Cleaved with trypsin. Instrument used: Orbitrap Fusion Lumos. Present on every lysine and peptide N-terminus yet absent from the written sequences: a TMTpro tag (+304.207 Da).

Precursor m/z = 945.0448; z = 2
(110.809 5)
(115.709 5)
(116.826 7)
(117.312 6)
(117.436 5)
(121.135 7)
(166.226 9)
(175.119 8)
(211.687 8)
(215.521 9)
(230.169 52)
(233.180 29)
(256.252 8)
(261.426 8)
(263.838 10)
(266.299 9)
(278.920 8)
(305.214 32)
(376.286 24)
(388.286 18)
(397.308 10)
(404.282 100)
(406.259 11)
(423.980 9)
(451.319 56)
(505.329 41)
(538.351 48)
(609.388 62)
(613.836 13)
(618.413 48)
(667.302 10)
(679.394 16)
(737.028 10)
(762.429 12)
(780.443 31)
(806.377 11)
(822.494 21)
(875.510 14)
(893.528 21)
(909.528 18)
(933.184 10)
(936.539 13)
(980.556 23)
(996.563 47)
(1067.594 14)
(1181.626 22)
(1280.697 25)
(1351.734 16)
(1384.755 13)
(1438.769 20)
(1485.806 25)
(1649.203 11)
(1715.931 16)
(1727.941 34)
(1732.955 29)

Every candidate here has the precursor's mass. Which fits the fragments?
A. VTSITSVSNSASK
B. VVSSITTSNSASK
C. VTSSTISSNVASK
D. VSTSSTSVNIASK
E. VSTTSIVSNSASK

Answer: C (VTSSTISSNVASK).

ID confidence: 99%
Peaks accounted for: {"305.214": "cleaved tag", "376.286": "a1", "404.282": "b1", "451.319": "y1", "505.329": "b2", "538.351": "y2", "609.388": "y3", "679.394": "b4", "762.429": "b5-18", "780.443": "b5", "822.494": "y5", "875.510": "b6-18", "893.528": "b6", "909.528": "y6", "936.539": "parent-17^2+", "980.556": "b7", "996.563": "y7", "1067.594": "b8", "1181.626": "b9", "1280.697": "b10", "1351.734": "b11", "1384.755": "y11", "1438.769": "b12", "1485.806": "y12"}